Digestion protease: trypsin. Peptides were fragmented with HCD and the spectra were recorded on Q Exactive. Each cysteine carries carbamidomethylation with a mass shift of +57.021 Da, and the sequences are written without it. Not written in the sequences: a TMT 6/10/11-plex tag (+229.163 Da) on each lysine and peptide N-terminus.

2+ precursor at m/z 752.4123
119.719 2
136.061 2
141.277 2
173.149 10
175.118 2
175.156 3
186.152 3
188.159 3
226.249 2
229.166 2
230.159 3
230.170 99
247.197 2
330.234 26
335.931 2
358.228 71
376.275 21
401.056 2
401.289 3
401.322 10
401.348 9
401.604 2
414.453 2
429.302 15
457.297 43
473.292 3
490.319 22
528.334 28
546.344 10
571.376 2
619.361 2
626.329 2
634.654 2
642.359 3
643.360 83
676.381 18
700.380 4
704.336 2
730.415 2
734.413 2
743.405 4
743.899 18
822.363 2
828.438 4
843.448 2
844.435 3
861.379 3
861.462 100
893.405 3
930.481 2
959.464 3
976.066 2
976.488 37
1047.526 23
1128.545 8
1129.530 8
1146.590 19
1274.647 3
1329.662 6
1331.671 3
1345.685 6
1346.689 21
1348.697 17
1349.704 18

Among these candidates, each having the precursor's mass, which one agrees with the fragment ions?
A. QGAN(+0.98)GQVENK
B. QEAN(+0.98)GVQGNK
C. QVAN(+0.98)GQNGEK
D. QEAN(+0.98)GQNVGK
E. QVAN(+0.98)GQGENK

E. The b and y ion matches total 6 for A, 5 for B, 13 for C, 4 for D and 15 for E.

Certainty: almost certain, 99%
Assignments: y1 376.275, y2 490.319, y3 619.361, y4 676.381, y6 861.462, y7 976.488, y8 1047.526, y9 1146.590, b1 358.228, b2 457.297, b3 528.334, b4 643.360, b5 700.380, b6 828.438, b9 1128.545, y2-NH3 473.292, y6-H2O 843.448, y6-NH3 844.435, y7-NH3 959.464, b4-NH3 626.329, a1 330.234, a2 429.302, prec-H2O++ 743.405, prec-NH3++ 743.899, cleaved tag 230.170